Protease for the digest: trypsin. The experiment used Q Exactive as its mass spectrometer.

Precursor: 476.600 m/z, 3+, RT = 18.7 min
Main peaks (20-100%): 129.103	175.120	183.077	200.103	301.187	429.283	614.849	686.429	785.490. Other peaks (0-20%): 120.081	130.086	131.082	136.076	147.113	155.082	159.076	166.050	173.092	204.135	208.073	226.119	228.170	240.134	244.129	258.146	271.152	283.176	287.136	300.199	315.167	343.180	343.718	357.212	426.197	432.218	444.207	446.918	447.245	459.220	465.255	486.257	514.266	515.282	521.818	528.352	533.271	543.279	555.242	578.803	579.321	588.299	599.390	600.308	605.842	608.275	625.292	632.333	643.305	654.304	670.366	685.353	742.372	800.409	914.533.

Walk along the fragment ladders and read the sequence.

Precursor neutral mass is 1426.778 Da (m/z 476.600, charge state 3+).

y ladder (C-terminus first), start = water + proton (19.018):
y1 147.113: +128.095 = K
y2 204.135: +57.022 = G
y3 301.187: +97.052 = P
y4 429.283: +128.096 = K
y5 528.352: +99.069 = V
y6 599.390: +71.038 = A
y7 686.429: +87.039 = S
y8 785.490: +99.061 = V
y9 914.533: +129.043 = E
End of the y ladder to MH+: 513.25 = an unresolved gap

From a start of one proton (1.007), the b ions read from the N-terminal end:
b2 200.103: +199.096 = a gap, perhaps A + Q
b? 514.266: +314.163 = a gap, perhaps K + W
b? 643.305: +129.039 = E
b? 742.372: +99.067 = V

These steps get as far as {199.096}{314.163}EVSAVKPGK, leaving the gaps open.

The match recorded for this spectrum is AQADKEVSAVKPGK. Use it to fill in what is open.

The gap of 199.096 is AQ, calculated 199.096.
The gap of 314.163 is ADK, calculated 314.159.
Peptide mass: 1426.778 Da (calculated).

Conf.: very strong
Peak assignments:
- y1-H2O, 129.103
- y3, 301.187
- y7, 686.429
- y12^2, 614.849
- b2, 200.103
- b2-NH3, 183.077
- y4, 429.283
- y8, 785.490
- b6, 643.305
- y6, 599.390
- y5, 528.352
- y13-NH3^2, 670.366
- internal ADKE, 444.207
- y9, 914.533
- y1, 147.113
- y10^2, 521.818
- y7^2, 343.718
- y12-H2O^2, 605.842
- y2, 204.135
- y3-H2O, 283.176
- internal PG, 155.082
- internal KE, 258.146
- internal VK, 228.170
- y1-NH3, 130.086
- internal SA, 159.076
- internal ADK, 315.167
- internal DK, 244.129
- internal KEV, 357.212
- b7, 742.372
- internal SA-CO, 131.082
- b13-H2O^2, 632.333
- internal KE-H2O, 240.134
- y6^2, 300.199
- b6-H2O, 625.292
- b5, 514.266